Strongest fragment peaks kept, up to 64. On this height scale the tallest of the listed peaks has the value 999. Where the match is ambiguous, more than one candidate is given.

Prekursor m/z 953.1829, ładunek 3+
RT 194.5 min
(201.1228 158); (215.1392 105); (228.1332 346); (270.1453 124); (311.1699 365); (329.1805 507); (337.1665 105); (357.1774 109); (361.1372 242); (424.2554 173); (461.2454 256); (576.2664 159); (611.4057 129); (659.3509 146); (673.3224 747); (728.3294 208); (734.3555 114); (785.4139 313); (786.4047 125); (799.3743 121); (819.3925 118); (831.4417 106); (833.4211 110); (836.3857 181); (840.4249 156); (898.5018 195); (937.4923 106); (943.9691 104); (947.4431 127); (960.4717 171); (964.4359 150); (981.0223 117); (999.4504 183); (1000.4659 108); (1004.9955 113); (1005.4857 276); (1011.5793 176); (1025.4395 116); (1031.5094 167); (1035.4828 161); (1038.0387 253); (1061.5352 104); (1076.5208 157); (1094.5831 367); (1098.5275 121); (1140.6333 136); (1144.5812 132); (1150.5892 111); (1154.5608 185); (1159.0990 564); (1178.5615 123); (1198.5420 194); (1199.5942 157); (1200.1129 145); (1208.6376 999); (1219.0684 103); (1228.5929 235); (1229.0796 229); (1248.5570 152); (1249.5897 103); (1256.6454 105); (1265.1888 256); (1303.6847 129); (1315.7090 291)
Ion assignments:
785.4139 y7
898.5018 y8 +I
1011.5793 y9 +L
1140.6333 y10 +E
1303.6847 y11 +Y
937.4923 y16 2+
981.0223 y17 2+ +S
1038.0387 y18 2+ +N
1094.5831 y19 2+ +L
1159.0990 y20 2+ +E
1208.6376 y21 2+ +V
1265.1888 y22 2+ +I
1315.7090 y23 2+ +T
228.1332 b2 +LN
329.1805 b3 +T
1150.5892 y20-NH3 2+
1200.1129 y21-NH3 2+
1256.6454 y22-NH3 2+
311.1699 b3-H2O
424.2554 b4-H2O
215.1392 internal TI
357.1774 internal ELN
Assignment: LNTIVELNSNTINKYELITETGHLK
Estimated probability: 0.99
Next best: nothing close
Modifications: none | Molecular formula: C126H209N33O42 | Monoisotopic mass: 2856.5233 Da | Error: +1.3 ppm | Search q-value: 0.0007 | Precursor neutral mass: 2856.527 Da | Order not shown by the fragments: L1-N2, N10-K14, T19-K25

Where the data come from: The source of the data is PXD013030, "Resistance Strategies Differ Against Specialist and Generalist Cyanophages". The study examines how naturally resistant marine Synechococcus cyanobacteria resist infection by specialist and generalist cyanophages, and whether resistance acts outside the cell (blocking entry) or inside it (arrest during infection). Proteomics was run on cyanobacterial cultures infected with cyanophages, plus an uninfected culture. Sample details: organism: Synechococcus; treatment: cyanophage infection. The proteins were cleaved with trypsin. Acquired on Q Exactive with HCD.